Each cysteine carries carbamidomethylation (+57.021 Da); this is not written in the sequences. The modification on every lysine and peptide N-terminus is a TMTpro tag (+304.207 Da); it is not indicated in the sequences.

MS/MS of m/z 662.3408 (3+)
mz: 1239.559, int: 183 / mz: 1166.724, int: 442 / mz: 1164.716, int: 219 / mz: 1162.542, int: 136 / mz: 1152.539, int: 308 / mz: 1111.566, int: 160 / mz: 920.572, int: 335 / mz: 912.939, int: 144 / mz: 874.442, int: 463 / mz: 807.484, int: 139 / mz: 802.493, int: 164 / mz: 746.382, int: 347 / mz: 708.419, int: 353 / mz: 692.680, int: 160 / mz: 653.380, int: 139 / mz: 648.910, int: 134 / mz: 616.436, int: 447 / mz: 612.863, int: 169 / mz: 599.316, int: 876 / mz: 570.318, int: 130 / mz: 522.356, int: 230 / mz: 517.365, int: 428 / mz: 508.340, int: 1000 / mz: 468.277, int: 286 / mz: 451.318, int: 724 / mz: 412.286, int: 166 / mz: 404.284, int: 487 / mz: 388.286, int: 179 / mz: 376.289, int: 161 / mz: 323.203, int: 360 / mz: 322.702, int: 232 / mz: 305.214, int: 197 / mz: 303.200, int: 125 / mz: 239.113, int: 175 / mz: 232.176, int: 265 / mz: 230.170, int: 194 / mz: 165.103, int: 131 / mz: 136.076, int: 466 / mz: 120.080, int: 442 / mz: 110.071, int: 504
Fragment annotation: 110.071 (Imm-H); 120.080 (Imm-F); 136.076 (Imm-Y); 239.113 (TH internal); 305.214 (intact tag); 323.203 (y3^2+); 451.318 (y1); 468.277 (b1); 508.340 (y2); 599.316 (b2); 746.382 (b3); 874.442 (b4); 1111.566 (y7); 1152.539 (b6); 1239.559 (b7)
Rank 1: YMFQYDSTHGK
Confidence in the match: near certain
Calculated monoisotopic mass: 1984.0010 Da; Precursor error: -0.2 ppm; Intensity explained: 53%; Bond coverage: 9 of 10; From protein: Glyceraldehyde-3-phosphate dehydrogenase (GAPDH, P04406); Taxon: Homo sapiens; Observed mass: 1984.001 Da; Termini: one end was not made by the enzyme

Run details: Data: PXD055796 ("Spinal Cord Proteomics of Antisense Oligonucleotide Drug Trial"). Sampled organism(s): Homo sapiens. Sample details: run type: fraction series; material: spinal cord tissue; extract: high-pH reversed-phase peptide fraction; fraction: 06. Digestion: trypsin. Spectra were acquired by HCD fragmentation; the instrument was Orbitrap Astral.